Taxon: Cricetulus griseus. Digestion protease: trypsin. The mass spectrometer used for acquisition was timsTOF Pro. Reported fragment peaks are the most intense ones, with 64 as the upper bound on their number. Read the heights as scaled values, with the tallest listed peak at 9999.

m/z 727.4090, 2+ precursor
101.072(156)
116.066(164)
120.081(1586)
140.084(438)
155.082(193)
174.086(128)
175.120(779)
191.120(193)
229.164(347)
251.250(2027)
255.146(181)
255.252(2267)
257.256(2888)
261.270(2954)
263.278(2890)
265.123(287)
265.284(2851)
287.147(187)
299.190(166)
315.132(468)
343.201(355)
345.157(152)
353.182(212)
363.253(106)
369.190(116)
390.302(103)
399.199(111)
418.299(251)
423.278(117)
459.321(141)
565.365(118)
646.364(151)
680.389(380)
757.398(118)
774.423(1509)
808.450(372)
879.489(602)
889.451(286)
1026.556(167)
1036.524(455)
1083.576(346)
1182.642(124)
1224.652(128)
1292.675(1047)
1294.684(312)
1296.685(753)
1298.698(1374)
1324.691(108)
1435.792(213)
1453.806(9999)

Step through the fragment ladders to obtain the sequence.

The precursor has m/z 727.4090 and charge 2+, which gives a neutral mass of 1452.803 Da.

The y ladder begins at 19.018 (water plus a proton) and is read from the C-terminus:
y1 175.120: +156.102 = R
y? 646.364: +471.244 = residues left unassigned
y? 774.423: +128.059 = Q
y? 889.451: +115.028 = D
y? 1036.524: +147.073 = F
Remaining mass between the last y ion and MH+: 417.29 = L/I with the terminal +304.21

b ions, from the N-terminus, starting at a proton (1.007):
b1 418.299: +417.292 = L/I with the terminal +304.21
b2 565.365: +147.066 = F
b3 680.389: +115.024 = D
b4 808.450: +128.061 = Q
b5 879.489: +71.039 = A
b6 1026.556: +147.067 = F
b7 1083.576: +57.020 = G
b8 1182.642: +99.066 = V
Final b -> MH+ less water: 253.16 = a gap that may be P + R (this step gives no order)

Across the two ladders, b 1182.642 to the complement of y 175.120: 97.06 = P

The matched sequence, [TMTpro]-LFDQAFGVPR, has a theoretical mass of 1452.805 Da. Telling L from I takes more than these masses.

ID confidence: 99%
Matched peaks:
101.072	Q immonium
120.081	F immonium
175.120	y1
255.146	y2-NH3
390.302	a1
418.299	b1
565.365	b2
646.364	y6
680.389	b3
757.398	y7-NH3
774.423	y7
808.450	b4
879.489	b5
889.451	y8
1026.556	b6
1036.524	y9
1083.576	b7
1182.642	b8
1453.806	precursor